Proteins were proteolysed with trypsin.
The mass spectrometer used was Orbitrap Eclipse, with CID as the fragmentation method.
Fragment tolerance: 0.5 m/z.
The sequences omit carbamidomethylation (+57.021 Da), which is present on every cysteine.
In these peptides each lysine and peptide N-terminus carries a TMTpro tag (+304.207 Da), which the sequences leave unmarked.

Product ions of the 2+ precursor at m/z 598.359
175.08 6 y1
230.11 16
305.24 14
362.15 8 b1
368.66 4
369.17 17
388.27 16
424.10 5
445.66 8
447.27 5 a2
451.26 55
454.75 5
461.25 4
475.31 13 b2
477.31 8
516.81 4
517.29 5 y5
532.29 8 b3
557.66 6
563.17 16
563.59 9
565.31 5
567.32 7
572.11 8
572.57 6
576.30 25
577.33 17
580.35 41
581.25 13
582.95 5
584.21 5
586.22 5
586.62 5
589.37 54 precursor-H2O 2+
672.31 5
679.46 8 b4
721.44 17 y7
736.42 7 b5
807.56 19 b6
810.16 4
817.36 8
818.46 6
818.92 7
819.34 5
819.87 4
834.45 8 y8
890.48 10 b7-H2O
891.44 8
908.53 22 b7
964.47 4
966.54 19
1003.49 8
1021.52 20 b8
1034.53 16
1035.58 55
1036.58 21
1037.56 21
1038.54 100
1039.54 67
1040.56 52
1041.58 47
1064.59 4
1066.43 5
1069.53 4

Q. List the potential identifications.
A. GIGFGATIR, probability 99%